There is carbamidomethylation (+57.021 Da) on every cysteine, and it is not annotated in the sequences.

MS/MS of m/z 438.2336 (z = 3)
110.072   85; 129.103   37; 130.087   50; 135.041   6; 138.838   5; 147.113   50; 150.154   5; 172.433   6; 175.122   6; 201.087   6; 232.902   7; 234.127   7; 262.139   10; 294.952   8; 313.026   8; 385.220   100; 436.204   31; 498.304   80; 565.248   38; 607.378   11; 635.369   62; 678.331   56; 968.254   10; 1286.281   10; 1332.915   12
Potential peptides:
1. RVEIHLESSDK (almost certain)
Modified residues: none | Chemical formula: C55H93N17O20 | Backbone bonds with an ion: 7 of 10 | Protein's organism: Homo sapiens | Measured neutral mass: 1311.679 Da | Residues the ladder does not order: R1-E3
Interpreted peaks:
- b3, 385.220
- H immonium, 110.072
- b4, 498.304
- b5, 635.369
- y6, 678.331
- y1, 147.113
- y1-NH3, 130.087
- y5, 565.248
- y1-H2O, 129.103
- y4, 436.204
- y2, 262.139

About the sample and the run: The sample was sourced from Homo sapiens. The digest was prepared with trypsin. Dissociation method: HCD.